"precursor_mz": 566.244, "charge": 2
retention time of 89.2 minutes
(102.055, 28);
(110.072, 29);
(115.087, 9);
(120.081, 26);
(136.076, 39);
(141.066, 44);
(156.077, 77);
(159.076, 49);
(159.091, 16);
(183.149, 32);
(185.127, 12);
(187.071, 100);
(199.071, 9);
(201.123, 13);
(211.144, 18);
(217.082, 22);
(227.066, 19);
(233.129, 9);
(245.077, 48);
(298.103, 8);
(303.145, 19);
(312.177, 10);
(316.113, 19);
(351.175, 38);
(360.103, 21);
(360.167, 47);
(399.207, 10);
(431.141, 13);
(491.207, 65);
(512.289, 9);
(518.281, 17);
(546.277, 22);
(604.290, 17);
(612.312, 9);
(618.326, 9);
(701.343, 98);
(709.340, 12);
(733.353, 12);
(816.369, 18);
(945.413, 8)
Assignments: 156.077 [y1], 303.145 [y2], 360.167 [y3], 491.207 [y4], 604.290 [y5], 701.343 [y6], 351.175 [y6(2+)], 816.369 [y7], 945.413 [y8], 187.071 [b2], 316.113 [b3], 431.141 [b4], 298.103 [b3-18], 159.076 [a2], 183.149 [int. PI-28], 211.144 [int. PI], 217.082 [int. DE-28], 227.066 [int. DE-18], 245.077 [int. DE], 360.103 [int. DED], 399.207 [int. PIMG], 546.277 [int. PIMGF], 102.055 [imm. E], 110.072 [imm. H], 120.081 [imm. F]
Call: ADEDPIMGFH, probability 99%
Formula: C49H70N12O17S | Calculated mass: 1130.4703 Da | Matched intensity: 79% | Bonds covered: 8 of 9 | Protein match: Nuclear transport factor 2 (NUTF2, P61970) | Measured neutral mass: 1130.473 Da | Residues whose order the peaks leave open: A1-D2

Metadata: The sample derives from Homo sapiens. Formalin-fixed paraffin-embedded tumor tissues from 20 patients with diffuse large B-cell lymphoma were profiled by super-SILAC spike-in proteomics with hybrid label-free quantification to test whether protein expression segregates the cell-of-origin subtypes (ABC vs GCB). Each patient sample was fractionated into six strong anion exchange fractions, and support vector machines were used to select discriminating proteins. Conditions of this sample: material: formalin-fixed paraffin-embedded tumor tissue; clinical group: diffuse large B-cell lymphoma; mixed: patient tumor and super-SILAC cell line standard; extract: tryptic peptides, strong anion exchange fractionation. Precursors were fragmented using HCD.